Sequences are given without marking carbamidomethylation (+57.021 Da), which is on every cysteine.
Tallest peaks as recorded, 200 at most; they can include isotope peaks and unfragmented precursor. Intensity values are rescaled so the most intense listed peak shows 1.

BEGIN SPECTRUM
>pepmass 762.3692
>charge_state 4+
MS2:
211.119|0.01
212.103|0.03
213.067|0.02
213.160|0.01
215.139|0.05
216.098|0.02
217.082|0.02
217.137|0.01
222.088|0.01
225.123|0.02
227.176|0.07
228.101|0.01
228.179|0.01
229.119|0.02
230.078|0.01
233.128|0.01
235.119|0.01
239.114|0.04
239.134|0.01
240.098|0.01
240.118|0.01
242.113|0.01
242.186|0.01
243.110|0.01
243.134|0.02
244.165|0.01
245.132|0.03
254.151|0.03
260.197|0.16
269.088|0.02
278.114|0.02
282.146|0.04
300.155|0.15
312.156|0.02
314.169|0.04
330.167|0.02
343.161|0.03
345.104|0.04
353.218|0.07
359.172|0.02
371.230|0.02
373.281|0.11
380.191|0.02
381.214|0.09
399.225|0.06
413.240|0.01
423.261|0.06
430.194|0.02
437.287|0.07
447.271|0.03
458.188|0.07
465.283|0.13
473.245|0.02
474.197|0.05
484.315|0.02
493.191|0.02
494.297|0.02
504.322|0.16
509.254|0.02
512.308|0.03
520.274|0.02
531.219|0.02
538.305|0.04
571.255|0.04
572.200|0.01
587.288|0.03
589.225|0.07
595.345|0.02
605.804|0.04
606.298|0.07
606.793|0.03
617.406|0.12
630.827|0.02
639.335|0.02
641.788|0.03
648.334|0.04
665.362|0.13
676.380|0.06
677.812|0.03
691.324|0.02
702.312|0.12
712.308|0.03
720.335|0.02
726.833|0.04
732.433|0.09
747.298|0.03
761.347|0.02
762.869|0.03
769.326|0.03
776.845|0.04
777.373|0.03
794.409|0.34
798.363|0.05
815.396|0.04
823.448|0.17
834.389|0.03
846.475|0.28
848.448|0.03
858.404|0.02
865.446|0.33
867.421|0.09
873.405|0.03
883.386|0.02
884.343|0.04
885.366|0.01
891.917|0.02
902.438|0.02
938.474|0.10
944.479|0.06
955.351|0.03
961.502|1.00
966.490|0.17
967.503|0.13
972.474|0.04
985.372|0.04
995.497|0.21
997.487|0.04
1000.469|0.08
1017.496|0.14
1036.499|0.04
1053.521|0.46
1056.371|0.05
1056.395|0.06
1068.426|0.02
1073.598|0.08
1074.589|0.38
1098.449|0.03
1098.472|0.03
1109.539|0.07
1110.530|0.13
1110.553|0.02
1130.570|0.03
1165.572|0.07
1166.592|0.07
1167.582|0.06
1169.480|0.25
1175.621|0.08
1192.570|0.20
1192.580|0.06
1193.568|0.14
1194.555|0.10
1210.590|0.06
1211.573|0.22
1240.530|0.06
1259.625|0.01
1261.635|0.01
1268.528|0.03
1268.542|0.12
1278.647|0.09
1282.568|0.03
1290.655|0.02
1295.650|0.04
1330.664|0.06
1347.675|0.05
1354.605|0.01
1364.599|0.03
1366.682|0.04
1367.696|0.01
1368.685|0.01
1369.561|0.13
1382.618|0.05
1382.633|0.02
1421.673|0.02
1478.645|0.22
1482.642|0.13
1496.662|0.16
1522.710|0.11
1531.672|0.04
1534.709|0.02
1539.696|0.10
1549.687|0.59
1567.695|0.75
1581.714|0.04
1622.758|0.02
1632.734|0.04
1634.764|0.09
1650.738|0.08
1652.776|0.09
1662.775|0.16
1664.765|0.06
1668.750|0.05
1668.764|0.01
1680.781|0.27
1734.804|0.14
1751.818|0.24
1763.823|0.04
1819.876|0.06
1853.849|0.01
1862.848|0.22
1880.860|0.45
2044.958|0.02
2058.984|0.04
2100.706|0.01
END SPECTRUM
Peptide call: EGLVLTN[Deamidated]HHCGYNAIAELSTAEQNYLK (prob. 80%) / EGLVLTNHHCGYN[Deamidated]AIAELSTAEQNYLK (prob. 10%)
Annotation (top candidate): 213.160 is int. LV; 215.139 is int. LT; 217.082 is int. TN[Deamidated]; 225.123 is int. EL-H2O; 242.186 is y2-H2O+; 243.110 is int. QN; 243.134 is int. EL; 260.197 is y2+; 278.114 is int. YN; 282.146 is b3-H2O+; 300.155 is b3+; 312.156 is int. LTN[Deamidated]-H2O; 314.169 is int. IAE; 330.167 is int. LTN[Deamidated]; 371.230 is a4+; 381.214 is b4-H2O+; 399.225 is b4+; 423.261 is y3+; 430.194 is int. TAEQ; 484.315 is a5+; 494.297 is b5-H2O+; 512.308 is b5+; 520.274 is y4-NH3+; 595.345 is b6-H2O+; 648.334 is y11++; 665.362 is y5+; 777.373 is y6-NH3+; 794.409 is y6+; 865.446 is b8+; 966.490 is y8+; 1036.499 is y9-NH3+; 1053.521 is y9+; 1295.650 is y11+; 1364.599 is b12-H2O+; 1366.682 is y12+; 1367.696 is y12+ isotope; 1382.618 is b12+; 1478.645 is b13-H2O+; 1496.662 is b13+; 1539.696 is a14+; 1549.687 is b14-H2O+; 1567.695 is b14+; 1652.776 is a15+; 1662.775 is b15-H2O+; 1680.781 is b15+; 1734.804 is b16-NH3+; 1751.818 is b16+; 1862.848 is b17-H2O+; 1880.860 is b17+; 2044.958 is y18+

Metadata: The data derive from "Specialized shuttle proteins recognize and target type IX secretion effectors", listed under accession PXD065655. The sample material stems from Flavobacterium johnsoniae. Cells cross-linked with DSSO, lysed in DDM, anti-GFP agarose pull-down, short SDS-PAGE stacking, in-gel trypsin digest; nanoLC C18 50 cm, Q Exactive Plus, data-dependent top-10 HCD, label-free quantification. Sample details: strain: CJ1827 (streptomycin-resistant derivative of ATCC 17061); material: cell lysate; medium: Casitone Yeast Extract (CYE); extract: anti-GFP co-immunoprecipitation after DSSO cross-linking. Proteins were cut into peptides with trypsin. Spectra from Q Exactive Plus. Fragment m/z values are singly charged equivalents where a charge could be assigned, and as recorded otherwise.